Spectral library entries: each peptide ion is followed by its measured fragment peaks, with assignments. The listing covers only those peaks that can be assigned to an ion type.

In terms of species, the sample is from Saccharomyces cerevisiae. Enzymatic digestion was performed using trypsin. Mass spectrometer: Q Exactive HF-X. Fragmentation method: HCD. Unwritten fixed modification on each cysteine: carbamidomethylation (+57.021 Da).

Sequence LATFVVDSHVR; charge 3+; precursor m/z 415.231
86.097	100 (immonium L/I)
120.081	34 (immonium F)
157.134	31 (a2)
175.119	13 (y1)
185.129	20 (b2)
498.275	22 (y4)
613.304	27 (y5)
712.373	41 (y6)
811.435	30 (y7)
Conf.: 0.99